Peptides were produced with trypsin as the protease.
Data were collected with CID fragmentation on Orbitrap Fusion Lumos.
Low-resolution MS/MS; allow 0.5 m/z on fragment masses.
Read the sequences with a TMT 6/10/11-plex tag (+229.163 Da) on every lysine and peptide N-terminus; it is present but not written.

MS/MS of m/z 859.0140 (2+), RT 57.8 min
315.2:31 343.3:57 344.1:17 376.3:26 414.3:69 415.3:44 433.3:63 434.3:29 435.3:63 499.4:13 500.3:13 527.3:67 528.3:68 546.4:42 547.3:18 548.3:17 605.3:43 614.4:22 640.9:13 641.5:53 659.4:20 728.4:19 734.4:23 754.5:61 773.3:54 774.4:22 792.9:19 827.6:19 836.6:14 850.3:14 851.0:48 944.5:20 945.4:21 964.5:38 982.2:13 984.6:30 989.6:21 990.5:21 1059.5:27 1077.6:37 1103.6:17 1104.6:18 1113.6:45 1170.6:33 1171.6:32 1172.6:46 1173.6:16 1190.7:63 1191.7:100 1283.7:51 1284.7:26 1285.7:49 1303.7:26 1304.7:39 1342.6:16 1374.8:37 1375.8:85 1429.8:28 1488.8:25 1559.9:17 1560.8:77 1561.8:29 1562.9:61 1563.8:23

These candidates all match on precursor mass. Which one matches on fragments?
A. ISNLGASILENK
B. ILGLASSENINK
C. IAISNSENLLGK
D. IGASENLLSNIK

It is C, IAISNSENLLGK. The number of matched b and y ions is 4 for A, 4 for B, 18 for C and 4 for D.

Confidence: confident, 99%
Matched peaks:
  315.2 a1
  343.3 b1
  376.3 y1
  414.3 b2
  433.3 y2
  499.4 a3
  527.3 b3
  528.3 y3-H2O
  546.4 y3
  547.3 y3 isotope
  614.4 b4
  641.5 y4-H2O
  659.4 y4
  728.4 b5
  850.3 p-H2O++
  944.5 b7
  989.6 y7
  1103.6 y8
  1190.7 y9
  1303.7 y10
  1374.8 y11